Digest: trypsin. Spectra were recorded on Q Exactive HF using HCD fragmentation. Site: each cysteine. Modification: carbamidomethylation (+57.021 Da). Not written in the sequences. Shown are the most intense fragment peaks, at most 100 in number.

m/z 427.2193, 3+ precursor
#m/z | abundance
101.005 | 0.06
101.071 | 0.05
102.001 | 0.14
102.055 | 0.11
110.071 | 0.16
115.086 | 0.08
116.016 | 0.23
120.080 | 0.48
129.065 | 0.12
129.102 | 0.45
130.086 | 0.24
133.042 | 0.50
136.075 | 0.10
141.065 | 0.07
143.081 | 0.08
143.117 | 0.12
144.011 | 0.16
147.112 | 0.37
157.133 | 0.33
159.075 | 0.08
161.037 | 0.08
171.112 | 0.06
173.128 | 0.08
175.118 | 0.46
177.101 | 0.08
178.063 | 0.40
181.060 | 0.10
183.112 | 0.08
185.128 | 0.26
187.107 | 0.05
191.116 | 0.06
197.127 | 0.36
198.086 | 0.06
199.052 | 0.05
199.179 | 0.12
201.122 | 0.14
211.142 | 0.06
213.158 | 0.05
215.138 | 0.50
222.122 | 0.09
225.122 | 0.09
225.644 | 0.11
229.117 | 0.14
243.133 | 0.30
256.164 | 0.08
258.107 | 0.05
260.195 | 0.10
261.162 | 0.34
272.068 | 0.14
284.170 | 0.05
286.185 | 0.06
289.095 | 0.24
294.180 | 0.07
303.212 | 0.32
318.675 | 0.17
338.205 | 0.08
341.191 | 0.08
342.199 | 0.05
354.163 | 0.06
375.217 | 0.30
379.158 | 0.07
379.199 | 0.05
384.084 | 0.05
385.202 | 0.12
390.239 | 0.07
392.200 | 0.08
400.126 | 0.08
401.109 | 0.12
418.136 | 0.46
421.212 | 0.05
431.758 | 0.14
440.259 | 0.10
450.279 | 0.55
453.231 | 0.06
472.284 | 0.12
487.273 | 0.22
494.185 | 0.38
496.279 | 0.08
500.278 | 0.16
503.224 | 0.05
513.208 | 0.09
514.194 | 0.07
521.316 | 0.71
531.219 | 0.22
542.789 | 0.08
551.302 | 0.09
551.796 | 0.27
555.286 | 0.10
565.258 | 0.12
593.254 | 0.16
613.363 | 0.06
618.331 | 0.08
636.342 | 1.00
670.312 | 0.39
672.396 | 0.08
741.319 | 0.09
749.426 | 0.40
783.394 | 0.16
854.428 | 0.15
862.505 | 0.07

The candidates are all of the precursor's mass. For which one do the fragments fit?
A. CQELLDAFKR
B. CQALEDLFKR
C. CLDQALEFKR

Candidate A. The counts of b and y ions that match are 16 for A, 6 for B and 4 for C.

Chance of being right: 0.99
Identified fragments: 101.071 = imm Q, 102.055 = imm E, 120.080 = imm F, 133.042 = a1, 175.118 = y1, 201.122 = int(LD-CO), 215.138 = int(EL-CO), 225.122 = int(EL-H2O), 225.644 = y3^2+, 229.117 = int(LD), 243.133 = int(EL), 258.107 = int(QE), 261.162 = y4^2+, 272.068 = b2-NH3, 286.185 = y2-NH3, 289.095 = b2, 303.212 = y2, 318.675 = y5^2+, 342.199 = int(LLD), 375.217 = y6^2+, 400.126 = b3-H2O, 401.109 = b3-NH3, 418.136 = b3, 421.212 = precursor-H2O^3+, 431.758 = y7^2+, 450.279 = y3, 487.273 = y8-H2O^2+, 496.279 = y8^2+, 503.224 = a4, 513.208 = b4-H2O, 514.194 = b4-NH3, 521.316 = y4, 531.219 = b4, 551.302 = y9-H2O^2+, 551.796 = y9-NH3^2+, 618.331 = y5-H2O, 636.342 = y5, 741.319 = b6-H2O, 749.426 = y6, 862.505 = y7